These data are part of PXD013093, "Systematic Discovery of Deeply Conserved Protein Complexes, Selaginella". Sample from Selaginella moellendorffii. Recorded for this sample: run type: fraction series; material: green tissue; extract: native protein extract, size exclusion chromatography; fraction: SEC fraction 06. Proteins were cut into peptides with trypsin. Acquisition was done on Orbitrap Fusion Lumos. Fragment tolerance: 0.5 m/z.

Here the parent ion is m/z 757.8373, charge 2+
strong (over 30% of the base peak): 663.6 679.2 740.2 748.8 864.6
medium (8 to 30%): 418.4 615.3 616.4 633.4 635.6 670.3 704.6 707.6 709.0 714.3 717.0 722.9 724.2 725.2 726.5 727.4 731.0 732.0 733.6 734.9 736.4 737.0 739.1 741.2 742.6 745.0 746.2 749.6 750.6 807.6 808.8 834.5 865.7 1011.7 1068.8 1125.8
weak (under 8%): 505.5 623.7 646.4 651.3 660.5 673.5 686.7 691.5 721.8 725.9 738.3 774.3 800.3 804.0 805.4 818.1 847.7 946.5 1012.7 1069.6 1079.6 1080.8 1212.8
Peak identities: 663.6 y6+, 750.6 y7+ +S, 807.6 y8+ +G, 864.6 y9+ +G, 1011.7 y10+ +F, 1068.8 y11+ +G, 1125.8 y12+ +G, 1212.8 y13+ +S, 635.6 y14++ +G, 679.2 y15++ +S, 651.3 b8+, 418.4 y3-NH3+, 646.4 y6-NH3+, 633.4 b8-H2O+, 691.5 b9-NH3+, 834.5 b11-H2O+, 748.8 precursor-H2O++, 865.7 y9+ M+1, 1012.7 y10+ M+1, 1069.6 y11+ M+1
Interpretation: ASSGSGGFGGSGGNM[+15.9949]LR (prob. 0.99)
Molecular formula: C59H95N21O24S
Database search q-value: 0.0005
Neutral mass: 1513.660 Da
Residues the ladder does not order: A1-S2, G12-R17